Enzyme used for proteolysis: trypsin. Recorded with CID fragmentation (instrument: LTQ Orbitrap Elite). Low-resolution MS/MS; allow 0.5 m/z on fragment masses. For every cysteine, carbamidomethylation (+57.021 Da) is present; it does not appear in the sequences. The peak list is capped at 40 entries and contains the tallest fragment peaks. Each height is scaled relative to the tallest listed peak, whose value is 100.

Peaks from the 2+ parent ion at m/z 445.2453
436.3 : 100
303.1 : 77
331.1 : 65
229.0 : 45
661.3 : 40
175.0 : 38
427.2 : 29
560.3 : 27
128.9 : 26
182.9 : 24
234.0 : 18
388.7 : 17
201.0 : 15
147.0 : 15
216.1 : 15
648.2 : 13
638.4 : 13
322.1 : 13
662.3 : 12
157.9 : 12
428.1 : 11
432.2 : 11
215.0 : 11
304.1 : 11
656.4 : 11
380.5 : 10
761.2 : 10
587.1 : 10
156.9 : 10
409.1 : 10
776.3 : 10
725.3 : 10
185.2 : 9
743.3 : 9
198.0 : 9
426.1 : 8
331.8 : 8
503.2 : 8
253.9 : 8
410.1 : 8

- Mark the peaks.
  y1: 175.0
a2: 201.0
b2: 229.0
y2: 303.1
y6^2: 331.1
y7^2: 388.7
y3: 432.2
p-H2O^2: 436.3
y4: 503.2
y5: 560.3
b6: 587.1
y6: 661.3
y6+i: 662.3
y7: 776.3

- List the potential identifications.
  IDTGAEKR [very high]

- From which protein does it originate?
  Alkyl hydroperoxide reductase subunit F (ahpF, P35340), residues 195 to 202.

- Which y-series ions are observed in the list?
  y1, y2, y3, y4, y5, y6 and y7.